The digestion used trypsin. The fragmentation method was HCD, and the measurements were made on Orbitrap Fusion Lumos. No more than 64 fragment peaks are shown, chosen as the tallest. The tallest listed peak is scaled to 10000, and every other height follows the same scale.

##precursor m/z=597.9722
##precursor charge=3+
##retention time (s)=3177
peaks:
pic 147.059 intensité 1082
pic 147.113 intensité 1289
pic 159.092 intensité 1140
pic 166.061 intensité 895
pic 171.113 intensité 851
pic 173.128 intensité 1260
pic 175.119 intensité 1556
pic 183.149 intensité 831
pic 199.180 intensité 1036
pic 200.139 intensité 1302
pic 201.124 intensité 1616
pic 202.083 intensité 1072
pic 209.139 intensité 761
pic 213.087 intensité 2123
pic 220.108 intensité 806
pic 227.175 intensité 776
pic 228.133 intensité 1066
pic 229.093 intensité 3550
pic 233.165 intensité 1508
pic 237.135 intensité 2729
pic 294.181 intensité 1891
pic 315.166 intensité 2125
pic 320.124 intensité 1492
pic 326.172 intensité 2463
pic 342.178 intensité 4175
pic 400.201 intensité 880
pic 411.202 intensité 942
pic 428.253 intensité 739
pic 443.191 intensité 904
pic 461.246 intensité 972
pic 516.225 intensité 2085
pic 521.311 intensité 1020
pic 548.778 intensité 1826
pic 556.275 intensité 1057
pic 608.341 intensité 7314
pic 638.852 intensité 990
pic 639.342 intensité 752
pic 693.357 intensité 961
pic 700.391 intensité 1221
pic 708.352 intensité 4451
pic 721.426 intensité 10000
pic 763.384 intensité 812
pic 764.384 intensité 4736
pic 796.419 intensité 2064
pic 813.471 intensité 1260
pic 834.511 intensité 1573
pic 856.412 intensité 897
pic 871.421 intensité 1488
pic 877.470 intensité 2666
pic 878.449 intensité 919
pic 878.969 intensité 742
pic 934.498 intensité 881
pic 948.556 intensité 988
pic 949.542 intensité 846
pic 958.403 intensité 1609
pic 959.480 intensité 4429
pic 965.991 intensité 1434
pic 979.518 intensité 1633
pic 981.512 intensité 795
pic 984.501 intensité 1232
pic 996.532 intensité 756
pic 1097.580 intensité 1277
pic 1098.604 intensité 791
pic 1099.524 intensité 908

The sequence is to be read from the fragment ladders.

The precursor at m/z 597.9722, charge 3+, has a neutral mass of 1790.895 Da.

From the C-terminus, the y series, with water plus one proton (19.018) as its origin:
y1 147.113: +128.095 = K
y2 294.181: +147.068 = F
y4 521.311: +227.130 = possibly A + R, or L/I + N, or Q + V (order not shown)
y5 608.341: +87.030 = S
y6 721.426: +113.085 = L/I
y7 834.511: +113.085 = L/I
y8 948.556: +114.045 = N
The gap from the last y ion to the whole peptide (MH+) is 843.35, which corresponds to a gap, not read here

b series (read from the N-terminus; start 1.007, a proton):
b2 229.093: +228.086 = possibly M + P, or N + N (order not shown)
b3 342.178: +113.085 = L/I
b? 516.225: +174.047 = maybe S + S
b? 958.403: +442.178 = a gap, not read here

b 516.225 plus y 948.556 differs from the neutral mass plus two protons by 328.13 = a gap, not read here

Reading, N- to C-terminus: (228.086 Da)L(174.047 Da)(328.13 Da)NLLS(227.130 Da)FK (unresolved stretches are given as masses). Any L could be I.

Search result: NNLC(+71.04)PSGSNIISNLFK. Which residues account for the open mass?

- NN: calculated 228.086, observed 228.086
- C(+71.04): calculated 174.046, observed 174.047
- PSGS: calculated 328.138, observed 328.13
- NL: calculated 227.127, observed 227.130
Peptide mass: 1790.899 Da (calculated).

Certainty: 0.90
Fragment annotation:
147.113 y1
294.181 y2
521.311 y4
608.341 y5
721.426 y6
834.511 y7
948.556 y8
638.852 y12^2+
229.093 b2
342.178 b3
516.225 b4
958.403 b9
315.166 internal SNI
428.253 internal SNII
443.191 internal PSGSN
556.275 internal PSGSNI